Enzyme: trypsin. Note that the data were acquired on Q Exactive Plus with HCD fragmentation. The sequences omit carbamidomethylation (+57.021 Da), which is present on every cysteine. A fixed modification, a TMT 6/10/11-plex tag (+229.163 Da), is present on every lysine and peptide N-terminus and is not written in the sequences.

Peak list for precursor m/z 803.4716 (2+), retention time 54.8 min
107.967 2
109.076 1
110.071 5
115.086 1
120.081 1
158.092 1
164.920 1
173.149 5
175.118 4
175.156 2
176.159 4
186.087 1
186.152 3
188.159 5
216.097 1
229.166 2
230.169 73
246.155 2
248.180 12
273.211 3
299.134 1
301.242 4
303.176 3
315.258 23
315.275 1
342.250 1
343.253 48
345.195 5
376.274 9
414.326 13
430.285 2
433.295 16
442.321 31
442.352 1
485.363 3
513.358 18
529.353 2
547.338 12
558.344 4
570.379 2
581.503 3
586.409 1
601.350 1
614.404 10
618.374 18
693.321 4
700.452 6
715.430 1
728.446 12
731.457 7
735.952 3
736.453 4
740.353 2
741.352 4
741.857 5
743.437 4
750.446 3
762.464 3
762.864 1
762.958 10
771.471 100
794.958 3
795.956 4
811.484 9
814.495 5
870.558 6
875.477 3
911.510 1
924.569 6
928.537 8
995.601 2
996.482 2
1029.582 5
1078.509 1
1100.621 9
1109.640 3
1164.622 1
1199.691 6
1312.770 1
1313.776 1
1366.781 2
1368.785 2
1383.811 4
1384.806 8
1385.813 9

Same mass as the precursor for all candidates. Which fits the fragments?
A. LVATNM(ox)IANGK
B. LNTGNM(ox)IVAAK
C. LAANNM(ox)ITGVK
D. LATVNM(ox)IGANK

LVATNM(ox)IANGK, choice A. Match counts for b and y ions: 12 for A, 3 for B, 2 for C and 7 for D.

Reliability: high, 99%
Matched peaks:
230.169: cleaved tag
315.258: a1
343.253: b1
376.274: y1
414.326: a2
433.295: y2
442.321: b2
485.363: a3
513.358: b3
547.338: y3
586.409: a4
601.350: y4-NH3
614.404: b4
618.374: y4
700.452: a5
728.446: b5
731.457: y5
771.471: prec-CH4SO^2
794.958: prec-NH3^2
811.484: b6-CH4SO
814.495: y6-CH4SO
875.477: b6
924.569: b7-CH4SO
928.537: y7-CH4SO
995.601: b8-CH4SO
1029.582: y8-CH4SO
1100.621: y9-CH4SO
1109.640: b9-CH4SO
1164.622: y9
1199.691: y10-CH4SO